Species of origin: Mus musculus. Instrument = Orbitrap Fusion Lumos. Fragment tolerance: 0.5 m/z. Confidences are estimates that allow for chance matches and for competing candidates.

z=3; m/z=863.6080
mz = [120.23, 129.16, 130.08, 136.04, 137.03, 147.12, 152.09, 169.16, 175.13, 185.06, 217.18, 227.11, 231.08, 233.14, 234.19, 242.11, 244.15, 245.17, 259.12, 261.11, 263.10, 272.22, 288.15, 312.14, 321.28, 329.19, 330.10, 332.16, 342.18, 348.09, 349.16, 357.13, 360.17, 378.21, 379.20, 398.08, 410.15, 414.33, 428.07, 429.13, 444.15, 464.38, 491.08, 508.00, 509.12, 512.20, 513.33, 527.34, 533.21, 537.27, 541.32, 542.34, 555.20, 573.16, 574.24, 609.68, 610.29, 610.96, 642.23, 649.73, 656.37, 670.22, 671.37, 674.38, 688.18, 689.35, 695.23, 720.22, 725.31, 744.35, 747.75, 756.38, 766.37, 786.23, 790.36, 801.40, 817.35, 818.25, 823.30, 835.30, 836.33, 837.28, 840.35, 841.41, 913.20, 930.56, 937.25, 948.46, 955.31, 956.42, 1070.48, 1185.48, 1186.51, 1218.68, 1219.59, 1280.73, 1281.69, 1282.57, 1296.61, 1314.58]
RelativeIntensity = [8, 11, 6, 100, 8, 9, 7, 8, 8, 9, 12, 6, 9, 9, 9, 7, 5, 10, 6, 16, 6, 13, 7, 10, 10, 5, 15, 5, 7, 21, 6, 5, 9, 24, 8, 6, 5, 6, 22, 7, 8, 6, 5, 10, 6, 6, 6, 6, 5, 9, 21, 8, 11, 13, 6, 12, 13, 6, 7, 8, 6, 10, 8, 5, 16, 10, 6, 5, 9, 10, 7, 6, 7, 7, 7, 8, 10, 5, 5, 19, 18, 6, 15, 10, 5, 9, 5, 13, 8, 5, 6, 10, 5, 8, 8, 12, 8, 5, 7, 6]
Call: DS[Phospho]GSDEDFLMEDDDDS[Phospho]DYGSSK, 85% or DSGS[Phospho]DEDFLMEDDDDS[Phospho]DYGSSK, 10%
Positional isomers that this scan does not fully resolve.
Modifications: phosphorylation on S2 and phosphorylation on S16
Formula: C96H139N23O55P2S
Monoisotopic mass: 2587.7983 Da
Bonds covered: 9 of 21
Protein: Nuclear ubiquitous casein and cyclin-dependent kinase substrate 1 (Nucks1, Q80XU3)
Taxon: Mus musculus
Measured neutral mass: 2587.802 Da
Fragment assignments under the best match:
mz,ion
120.23,imm F
129.16,y1-H2O
136.04,imm Y
147.12,y1
185.06,b2-H3PO4
217.18,y2-NH3
234.19,y2
242.11,b3-H3PO4
312.14,a3
321.28,y3
329.19,b4-H3PO4
360.17,y4-H2O
378.21,y4
379.20,y4 13C
444.15,b5-H3PO4
541.32,y5
573.16,b6-H3PO4
574.24,b6-H3PO4 13C
642.23,y11++
656.37,y6
688.18,b7-H3PO4
725.31,y7-H3PO4
786.23,b7
817.35,b14-H2O++
823.30,y7
840.35,y8-H3PO4
841.41,y8-H3PO4 13C
948.46,b9-H3PO4
955.31,y9-H3PO4
956.42,y9-H3PO4 13C
1070.48,y10-H3PO4
1185.48,y11-H3PO4
1186.51,y11-H3PO4 13C
1314.58,y12-H3PO4